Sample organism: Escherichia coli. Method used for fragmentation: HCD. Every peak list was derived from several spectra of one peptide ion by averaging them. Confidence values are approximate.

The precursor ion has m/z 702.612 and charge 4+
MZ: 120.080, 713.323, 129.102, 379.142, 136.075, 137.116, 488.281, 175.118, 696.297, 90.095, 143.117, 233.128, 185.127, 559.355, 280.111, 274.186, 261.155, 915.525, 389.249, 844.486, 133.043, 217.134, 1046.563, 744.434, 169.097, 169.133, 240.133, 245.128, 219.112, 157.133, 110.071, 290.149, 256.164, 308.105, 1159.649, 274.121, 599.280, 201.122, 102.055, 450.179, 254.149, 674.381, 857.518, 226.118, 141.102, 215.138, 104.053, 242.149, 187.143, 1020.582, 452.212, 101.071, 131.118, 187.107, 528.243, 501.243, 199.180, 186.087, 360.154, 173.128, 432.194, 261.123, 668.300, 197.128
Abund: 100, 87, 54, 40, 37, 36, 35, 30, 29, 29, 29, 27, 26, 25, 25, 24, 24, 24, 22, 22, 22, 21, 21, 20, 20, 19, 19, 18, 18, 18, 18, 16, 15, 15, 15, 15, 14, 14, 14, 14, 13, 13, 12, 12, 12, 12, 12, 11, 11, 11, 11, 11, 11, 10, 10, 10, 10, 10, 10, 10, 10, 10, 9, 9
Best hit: FPDPAANPYLC[+57.0215]FAALLMAGLDGIKNK
Confidence: 0.99
Molecular formula: C129H199N31O35S2 | Matched intensity: 53% | Taxon: Escherichia coli
Fragment ions:
104.053  imm M
120.080  imm F
129.102  y1-H2O
133.043  imm C(cam)
136.075  imm Y
217.134  a2
240.133  int PAA
242.149  int AGL
245.128  b2
256.164  int AAL
261.155  y2
290.149  int FAA
360.154  b3
379.142  int C[+57.0215]FA
389.249  y3
450.179  int C[+57.0215]FAA
452.212  int PDPAA
528.243  b5
559.355  y5
599.280  b6
674.381  y6
696.297  b7-NH3
713.323  b7
844.486  y8
915.525  y9
1046.563  y10
1159.649  y11